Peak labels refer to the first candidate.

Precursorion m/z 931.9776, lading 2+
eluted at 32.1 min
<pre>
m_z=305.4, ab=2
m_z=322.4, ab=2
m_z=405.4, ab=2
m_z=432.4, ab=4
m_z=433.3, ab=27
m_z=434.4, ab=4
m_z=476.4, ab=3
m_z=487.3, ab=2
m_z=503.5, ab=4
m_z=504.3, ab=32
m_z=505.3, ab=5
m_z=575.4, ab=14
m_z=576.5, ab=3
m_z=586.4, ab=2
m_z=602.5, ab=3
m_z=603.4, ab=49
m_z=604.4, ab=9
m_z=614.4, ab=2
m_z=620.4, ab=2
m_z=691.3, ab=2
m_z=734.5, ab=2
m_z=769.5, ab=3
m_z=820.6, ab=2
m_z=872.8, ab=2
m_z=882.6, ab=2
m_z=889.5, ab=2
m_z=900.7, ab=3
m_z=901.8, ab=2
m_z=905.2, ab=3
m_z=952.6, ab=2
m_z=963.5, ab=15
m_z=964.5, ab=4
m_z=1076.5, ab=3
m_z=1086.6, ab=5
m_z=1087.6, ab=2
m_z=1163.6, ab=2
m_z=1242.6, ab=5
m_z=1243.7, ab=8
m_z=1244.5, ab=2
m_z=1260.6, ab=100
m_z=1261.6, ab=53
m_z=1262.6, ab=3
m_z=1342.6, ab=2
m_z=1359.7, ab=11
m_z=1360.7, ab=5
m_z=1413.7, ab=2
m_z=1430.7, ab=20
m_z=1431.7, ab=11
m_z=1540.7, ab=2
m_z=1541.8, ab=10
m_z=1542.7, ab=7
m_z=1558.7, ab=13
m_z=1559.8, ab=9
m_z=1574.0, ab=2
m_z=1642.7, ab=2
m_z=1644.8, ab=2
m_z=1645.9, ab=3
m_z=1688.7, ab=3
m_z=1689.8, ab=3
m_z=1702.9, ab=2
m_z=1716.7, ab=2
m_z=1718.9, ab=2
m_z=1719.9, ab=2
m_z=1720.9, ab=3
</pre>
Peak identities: y5 at 620.4, y6 at 691.3, y9 at 963.5, y10 at 1076.5, y11 at 1163.6, y12 at 1260.6, y13 at 1359.7, y14 at 1430.7, b1 at 433.3, b2 at 504.3, b3 at 603.4, b6 at 900.7, b10 at 1243.7, b14 at 1688.7, y12-H2O at 1242.6, y13-NH3 at 1342.6, y14-NH3 at 1413.7, b2-NH3 at 487.3, b3-NH3 at 586.4, b5-H2O at 769.5, b6-H2O at 882.6, a1 at 405.4, a2 at 476.4, a3 at 575.4, b1 iso1 at 434.4, b2 iso1 at 505.3, b3 iso1 at 604.4, y9 iso1 at 964.5, b10 iso1 at 1244.5, y12 iso1 at 1261.6, y13 iso1 at 1360.7, y14 iso1 at 1431.7, b14 iso1 at 1689.8
Peptide candidates:
* [iTRAQ8plex]-QAVPSIGSQANSEDR, probability 0.98
Elemental formula: C69[13C]7H127N24[15N]O29
Theoretical neutral mass: 1861.9437 Da
Bond coverage: 9 of 14
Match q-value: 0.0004
Measured neutral mass: 1861.941 Da
Order not shown by the fragments: G7-Q9, N11-D14

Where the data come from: Sample: Rattus rattus. Sample details: material: INS-1E insulinoma cells; strain: INS-1E. The digestion used trypsin. Instrument = LTQ Orbitrap Velos; fragmentation = CID. Fragments were measured at unit resolution, so match them within 0.5 m/z.